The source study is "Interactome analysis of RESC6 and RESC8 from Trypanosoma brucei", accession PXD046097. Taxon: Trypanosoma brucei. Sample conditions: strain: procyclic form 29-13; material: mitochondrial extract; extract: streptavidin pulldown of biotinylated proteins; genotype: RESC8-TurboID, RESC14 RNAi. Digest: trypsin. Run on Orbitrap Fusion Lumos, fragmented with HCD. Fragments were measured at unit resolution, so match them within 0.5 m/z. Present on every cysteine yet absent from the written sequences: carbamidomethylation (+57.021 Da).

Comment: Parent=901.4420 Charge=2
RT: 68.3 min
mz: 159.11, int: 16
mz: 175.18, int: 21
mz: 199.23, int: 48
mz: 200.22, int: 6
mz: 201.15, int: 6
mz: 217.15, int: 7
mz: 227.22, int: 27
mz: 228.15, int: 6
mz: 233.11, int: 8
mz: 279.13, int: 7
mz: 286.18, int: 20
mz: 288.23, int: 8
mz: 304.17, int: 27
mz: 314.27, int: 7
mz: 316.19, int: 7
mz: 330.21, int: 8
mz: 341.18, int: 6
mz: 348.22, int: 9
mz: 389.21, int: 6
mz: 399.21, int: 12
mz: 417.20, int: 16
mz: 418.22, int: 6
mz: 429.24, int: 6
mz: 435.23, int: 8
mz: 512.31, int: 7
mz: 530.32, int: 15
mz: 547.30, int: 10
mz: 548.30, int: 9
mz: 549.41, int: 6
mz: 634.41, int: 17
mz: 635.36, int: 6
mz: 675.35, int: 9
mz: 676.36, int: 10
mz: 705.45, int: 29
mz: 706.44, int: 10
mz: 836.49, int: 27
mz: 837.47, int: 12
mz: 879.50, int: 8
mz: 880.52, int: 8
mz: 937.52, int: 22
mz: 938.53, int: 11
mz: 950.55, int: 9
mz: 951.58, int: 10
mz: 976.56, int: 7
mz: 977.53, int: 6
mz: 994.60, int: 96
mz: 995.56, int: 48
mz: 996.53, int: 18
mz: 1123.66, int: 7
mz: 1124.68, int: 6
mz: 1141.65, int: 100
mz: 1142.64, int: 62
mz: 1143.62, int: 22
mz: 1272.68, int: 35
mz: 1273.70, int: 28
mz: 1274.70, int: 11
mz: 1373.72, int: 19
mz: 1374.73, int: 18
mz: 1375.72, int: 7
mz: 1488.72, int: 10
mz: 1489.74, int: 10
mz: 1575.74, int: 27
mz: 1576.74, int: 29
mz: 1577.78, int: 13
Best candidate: LLSDTMFGTMASCVIR, secure
Modifications: only the fixed ones
Molecular formula: C76H128N20O24S3
Calculated mass: 1800.8572 Da
Share of listed intensity explained: 72%
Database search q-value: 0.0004
Protein match: RNA-editing substrate-binding complex 8 protein HEAT repeats domain-containing protein (Tb10.6k15.0150, Q389W4)
Protein positions: 314-329
Measured neutral mass: 1800.869 Da
Order taken from the database: C13-V14
Annotation: 175.18 y(1), 199.23 a(2), 227.22 b(2), 286.18 a(3), 288.23 y(2), 314.27 b(3), 429.24 b(4), 512.31 b(5)-H2O, 530.32 b(5), 547.30 y(4), 634.41 y(5), 635.36 y(5)+i, 705.45 y(6), 706.44 y(6)+i, 836.49 y(7), 837.47 y(7)+i, 937.52 y(8), 938.53 y(8)+i, 976.56 y(9)-H2O, 994.60 y(9), 995.56 y(9)+i, 1123.66 y(10)-H2O, 1141.65 y(10), 1142.64 y(10)+i, 1272.68 y(11), 1273.70 y(11)+i, 1373.72 y(12), 1374.73 y(12)+i, 1488.72 y(13), 1489.74 y(13)+i, 1575.74 y(14), 1576.74 y(14)+i